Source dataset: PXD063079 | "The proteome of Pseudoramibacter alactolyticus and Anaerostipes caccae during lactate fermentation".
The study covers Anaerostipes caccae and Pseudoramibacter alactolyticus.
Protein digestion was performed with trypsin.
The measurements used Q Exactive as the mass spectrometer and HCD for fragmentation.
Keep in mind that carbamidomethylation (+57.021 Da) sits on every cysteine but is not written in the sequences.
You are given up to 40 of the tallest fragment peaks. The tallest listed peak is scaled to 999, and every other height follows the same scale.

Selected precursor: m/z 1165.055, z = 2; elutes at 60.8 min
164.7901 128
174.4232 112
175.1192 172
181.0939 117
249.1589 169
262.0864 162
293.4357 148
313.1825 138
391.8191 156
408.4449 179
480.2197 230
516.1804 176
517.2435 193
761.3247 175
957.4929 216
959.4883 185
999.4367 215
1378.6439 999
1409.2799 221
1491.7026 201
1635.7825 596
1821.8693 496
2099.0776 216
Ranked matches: {"GGM(+15.99)FVWGSLPEGESSLELFDR": 0.90}
Mods: oxidation on M3 | Elemental formula: C104H153N25O34S | Monoisotopic mass: 2328.0732 Da | Source protein: Aminotransferase, class I/II (ANACAC_00242, B0M9M0) | Residues: 321-341 | Species: Anaerostipes caccae | Neutral mass: 2328.095 Da
Matched peaks:
y1	175.1192
y12	1378.6439
y15	1635.7825
y16	1821.8693
b3	262.0864